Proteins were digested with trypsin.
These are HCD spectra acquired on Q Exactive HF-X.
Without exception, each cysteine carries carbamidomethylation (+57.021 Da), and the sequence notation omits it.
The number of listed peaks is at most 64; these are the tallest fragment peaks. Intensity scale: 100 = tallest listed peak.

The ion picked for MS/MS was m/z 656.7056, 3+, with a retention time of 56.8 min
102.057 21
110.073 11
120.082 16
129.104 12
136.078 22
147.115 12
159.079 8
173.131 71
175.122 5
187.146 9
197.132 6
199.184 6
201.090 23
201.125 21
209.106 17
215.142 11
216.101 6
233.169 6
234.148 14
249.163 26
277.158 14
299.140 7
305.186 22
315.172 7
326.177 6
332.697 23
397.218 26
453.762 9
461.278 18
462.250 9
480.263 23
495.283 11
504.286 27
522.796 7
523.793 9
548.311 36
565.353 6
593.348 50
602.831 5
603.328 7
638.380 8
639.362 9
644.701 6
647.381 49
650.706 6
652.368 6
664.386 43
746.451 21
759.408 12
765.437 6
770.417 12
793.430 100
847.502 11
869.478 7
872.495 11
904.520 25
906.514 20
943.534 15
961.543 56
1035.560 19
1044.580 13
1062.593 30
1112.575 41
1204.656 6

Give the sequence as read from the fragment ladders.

The uncharged mass of the precursor at m/z 656.7056 (3+) is 1967.095 Da.

y series from the C-terminal end, starting value H2O + H+ (19.018):
y1 147.115: +128.097 = K
y2 234.148: +87.033 = S
y3 305.186: +71.038 = A
y(n) 461.278: +156.092 = possibly R, or G + V (order not shown)
y(n) 548.311: +87.033 = S
y(n) 647.381: +99.070 = V
y(n) 746.451: +99.070 = V
y(n) 847.502: +101.051 = T
y(n) 904.520: +57.018 = G
y(n) 961.543: +57.023 = G
y(n) 1062.593: +101.050 = T
Step from the final y ion to the whole peptide (MH+): 905.51 = an unresolved gap

b series, read from the N-terminus, beginning at a proton (1.007):
b2 209.106: +208.099 = possibly A + H (order not shown)
b(n) 480.263: +271.157 = an unresolved gap
b(n) 593.348: +113.085 = L/I
b(n) 664.386: +71.038 = A
b(n) 793.430: +129.044 = E
b(n) 906.514: +113.084 = L/I

What the steps support is (208.099 Da)(271.157 Da)LAELTGGTVVS(156.092 Da)ASK; they leave the rest open. Each L may be isoleucine.

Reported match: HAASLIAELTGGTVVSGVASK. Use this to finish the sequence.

- HA: calculated 208.096, observed 208.099
- ASL: calculated 271.153, observed 271.157
- GV: calculated 156.090, observed 156.092
The peptide's calculated mass is 1967.069 Da.

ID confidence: very high
Fragment annotation:
ion	m/z
E immonium	102.057
H immonium	110.073
y(1)-H2O	129.104
y(1)	147.115
int(AS)	159.079
int(SL-CO)	173.131
int(LT-CO)	187.146
int(LT-H2O)	197.132
int(AE)	201.090
int(SL)	201.125
b(2)	209.106
int(LT)	215.142
int(TGG)	216.101
y(2)	234.148
y(3)	305.186
int(GGTV)	315.172
b(7) 2+	332.697
b(8) 2+	397.218
b(9) 2+	453.762
y(5)	461.278
b(5)-H2O	462.250
b(5)	480.263
b(10)-H2O 2+	495.283
b(10) 2+	504.286
y(12)-H2O 2+	522.796
b(11)-H2O 2+	523.793
y(6)	548.311
a(6)	565.353
b(6)	593.348
b(13)-H2O 2+	602.831
b(13)-H2O 2+ 13C	603.328
y(7)	647.381
parent-H2O 3+	650.706
b(14)-H2O 2+	652.368
b(7)	664.386
y(8)	746.451
a(8)	765.437
b(8)	793.430
y(9)	847.502
y(10)	904.520
b(9)	906.514
y(11)-H2O	943.534
y(11)	961.543
y(12)-H2O	1044.580
y(12)	1062.593
b(13)-H2O	1204.656